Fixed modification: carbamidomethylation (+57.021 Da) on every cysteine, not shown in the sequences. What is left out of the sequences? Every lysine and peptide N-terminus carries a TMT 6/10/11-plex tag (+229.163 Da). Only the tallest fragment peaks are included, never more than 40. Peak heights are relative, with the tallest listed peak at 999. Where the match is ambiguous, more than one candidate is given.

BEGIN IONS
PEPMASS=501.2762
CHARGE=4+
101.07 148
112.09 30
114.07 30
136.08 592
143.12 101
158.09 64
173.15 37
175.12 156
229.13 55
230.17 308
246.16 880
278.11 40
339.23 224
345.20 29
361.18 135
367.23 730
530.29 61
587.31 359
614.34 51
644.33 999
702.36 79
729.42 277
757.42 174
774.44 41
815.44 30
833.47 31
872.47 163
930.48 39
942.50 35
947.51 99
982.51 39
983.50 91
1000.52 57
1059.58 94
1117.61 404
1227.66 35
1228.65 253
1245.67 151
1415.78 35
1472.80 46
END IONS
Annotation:
y1	175.12
y2	246.16
y3	361.18
y5	833.47
y6	947.51
y8	1117.61
y9	1245.67
y11	1415.78
y12	1472.80
b1	367.23
b2	530.29
b3	587.31
b4	644.33
b5	757.42
b7	942.50
y1-NH3	158.09
y2-NH3	229.13
y6-NH3	930.48
y9-H2O	1227.66
y9-NH3	1228.65
y9-H2O++	614.34
a1	339.23
a5	729.42
int(YGG)	278.11
int(NKDD)	702.36
Q immonium	101.07
R-NH3 immonium	112.09
Y immonium	136.08
intact tag	230.17
Leading candidate: HYGGLQGLNKDDAR
ID confidence: 99%
Theoretical neutral mass: 2001.0798 Da; Mass error: -2.0 ppm; Share of listed intensity explained: 90%; Source protein: 2,3-bisphosphoglycerate-dependent phosphoglycerate mutase (gpmA, P65708); Organism: Staphylococcus aureus; Observed mass: 2001.076 Da

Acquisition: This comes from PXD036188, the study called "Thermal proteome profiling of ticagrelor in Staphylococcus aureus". Derived from Staphylococcus aureus. Two-dimensional thermal proteome profiling (temperature and ticagrelor concentration) was used to find proteins whose stability or abundance changes when Staphylococcus aureus lysate or live cells are exposed to the antiplatelet drug ticagrelor. This was part of a study of drug combinations in Gram-positive bacteria, where ticagrelor synergised with cationic antibiotics. Digested with trypsin. Measured on Q Exactive.